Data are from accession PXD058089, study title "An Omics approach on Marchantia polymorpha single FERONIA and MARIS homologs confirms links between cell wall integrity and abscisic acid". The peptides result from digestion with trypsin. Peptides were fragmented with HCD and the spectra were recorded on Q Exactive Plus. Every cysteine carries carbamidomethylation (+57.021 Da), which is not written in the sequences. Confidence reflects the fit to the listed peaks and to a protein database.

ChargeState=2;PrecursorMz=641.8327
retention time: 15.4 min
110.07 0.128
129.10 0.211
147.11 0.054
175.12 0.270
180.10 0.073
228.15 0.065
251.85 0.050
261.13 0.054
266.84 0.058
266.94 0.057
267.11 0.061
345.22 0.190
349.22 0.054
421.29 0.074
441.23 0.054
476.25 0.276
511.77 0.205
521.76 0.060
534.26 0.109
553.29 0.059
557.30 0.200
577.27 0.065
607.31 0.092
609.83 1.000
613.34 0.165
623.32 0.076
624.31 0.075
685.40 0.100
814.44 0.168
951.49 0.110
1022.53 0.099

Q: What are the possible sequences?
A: LM[+15.9949]AHEKPDVAR
Assignment confidence: 99%

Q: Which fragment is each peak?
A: imm. H 110.07, y(1) 175.12, y(2)-H2O 228.15, b(2) 261.13, internal HE 267.11, y(3) 345.22, y(8)^2 476.25, y(9)^2 511.77, b(5)-CH4SO 534.26, y(5) 557.30, precursor-CH4SO^2 609.83, y(6) 685.40, y(7) 814.44, y(8) 951.49, y(9) 1022.53